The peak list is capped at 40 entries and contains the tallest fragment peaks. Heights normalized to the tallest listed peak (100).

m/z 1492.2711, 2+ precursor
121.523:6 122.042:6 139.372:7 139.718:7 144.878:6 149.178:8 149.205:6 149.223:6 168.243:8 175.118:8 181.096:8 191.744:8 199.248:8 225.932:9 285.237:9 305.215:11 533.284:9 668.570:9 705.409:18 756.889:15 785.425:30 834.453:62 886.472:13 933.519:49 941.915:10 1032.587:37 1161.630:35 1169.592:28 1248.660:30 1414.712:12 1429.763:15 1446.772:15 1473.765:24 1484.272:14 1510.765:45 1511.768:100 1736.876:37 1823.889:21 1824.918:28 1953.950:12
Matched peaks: 834.453 -> b4; 933.519 -> b5; 1510.765 -> y14; 1032.587 -> b6; 1161.630 -> b7; 1248.660 -> b8; 785.425 -> y7; 1169.592 -> y11; 1473.765 -> b10; 705.409 -> b3; 886.472 -> y8; 305.215 -> tag ion; 175.118 -> y1
What it could be: {"[+42.0106]-TEK[+304.2071]EVVESPQPPFPGETPQSGLQR": "90%"}
Mods: acetylation on the N-terminus and a TMTpro tag on K3
Molecular formula: C125[13C]7H208N32[15N]2O44
Calculated mass: 2982.5259 Da
Matched intensity: 49%
Protein: SH3 and cysteine-rich domain-containing protein 3 (Stac3, Q8BZ71)
Order not shown by the fragments: T1-K3, P9-Q10, P11-F13, P14-E16, P18-Q23

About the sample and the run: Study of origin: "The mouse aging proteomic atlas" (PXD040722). The sample under study is from Mus musculus. Experimental condition: strain: C57BL/6J; genotype: wild type; mixed in run: ages 6, 15, 24 and 30 months. Proteolysis was carried out with trypsin. The data come from Orbitrap Fusion Lumos.